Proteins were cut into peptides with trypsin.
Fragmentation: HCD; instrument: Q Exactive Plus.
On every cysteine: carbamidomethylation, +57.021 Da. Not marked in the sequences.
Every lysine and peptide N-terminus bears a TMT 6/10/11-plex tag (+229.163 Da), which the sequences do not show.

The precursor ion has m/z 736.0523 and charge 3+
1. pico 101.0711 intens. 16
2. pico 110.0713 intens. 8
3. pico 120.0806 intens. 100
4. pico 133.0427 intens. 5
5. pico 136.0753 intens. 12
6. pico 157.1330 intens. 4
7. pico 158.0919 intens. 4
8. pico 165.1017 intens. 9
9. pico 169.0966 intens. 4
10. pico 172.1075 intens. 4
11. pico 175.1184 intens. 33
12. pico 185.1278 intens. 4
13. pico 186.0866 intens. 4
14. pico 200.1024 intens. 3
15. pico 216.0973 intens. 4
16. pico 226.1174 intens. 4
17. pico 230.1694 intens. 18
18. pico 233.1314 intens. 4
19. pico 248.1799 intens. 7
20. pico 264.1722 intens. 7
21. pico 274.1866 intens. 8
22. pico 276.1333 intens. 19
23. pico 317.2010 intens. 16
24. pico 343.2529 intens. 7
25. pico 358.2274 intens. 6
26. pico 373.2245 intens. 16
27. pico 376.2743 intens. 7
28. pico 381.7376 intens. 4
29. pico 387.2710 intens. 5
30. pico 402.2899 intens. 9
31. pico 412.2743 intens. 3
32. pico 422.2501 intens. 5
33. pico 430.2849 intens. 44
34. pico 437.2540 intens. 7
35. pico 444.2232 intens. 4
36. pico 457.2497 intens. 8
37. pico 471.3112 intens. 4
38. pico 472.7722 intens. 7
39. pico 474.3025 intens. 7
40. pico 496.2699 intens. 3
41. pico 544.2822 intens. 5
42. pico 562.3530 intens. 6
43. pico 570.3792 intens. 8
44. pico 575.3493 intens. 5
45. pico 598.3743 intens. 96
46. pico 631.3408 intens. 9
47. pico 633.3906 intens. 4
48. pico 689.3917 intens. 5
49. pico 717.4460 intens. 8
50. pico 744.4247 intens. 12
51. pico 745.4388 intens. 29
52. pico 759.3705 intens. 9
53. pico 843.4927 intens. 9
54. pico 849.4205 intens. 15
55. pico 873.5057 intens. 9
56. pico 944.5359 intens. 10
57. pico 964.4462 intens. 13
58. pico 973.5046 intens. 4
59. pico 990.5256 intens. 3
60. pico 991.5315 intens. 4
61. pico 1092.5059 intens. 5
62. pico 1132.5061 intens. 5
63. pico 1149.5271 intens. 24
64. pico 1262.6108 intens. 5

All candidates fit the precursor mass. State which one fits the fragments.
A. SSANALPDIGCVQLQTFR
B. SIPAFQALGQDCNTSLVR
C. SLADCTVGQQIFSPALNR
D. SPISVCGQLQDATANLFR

B (SIPAFQALGQDCNTSLVR). The matched b and y ions number 2 for A, 17 for B, 3 for C and 2 for D.

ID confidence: very strong
Fragment matches:
101.0711	Q immonium
120.0806	F immonium
133.0427	C(cam) immonium
157.1330	AL-CO internal
158.0919	y1-NH3
169.0966	PA internal
172.1075	QA-CO internal
175.1184	y1
185.1278	AL internal
186.0866	GQ internal
200.1024	QA internal
216.0973	NT internal
230.1694	cleaved tag
274.1866	y2
276.1333	FQ internal
317.2010	b1
387.2710	y3
402.2899	a2
412.2743	b2-H2O
430.2849	b2
444.2232	PAFQ internal
474.3025	y4
570.3792	a4
575.3493	y5
598.3743	b4
689.3917	y6
717.4460	a5
745.4388	b5
849.4205	y7
873.5057	b6
944.5359	b7
964.4462	y8
1092.5059	y9
1132.5061	y10-NH3
1149.5271	y10
1262.6108	y11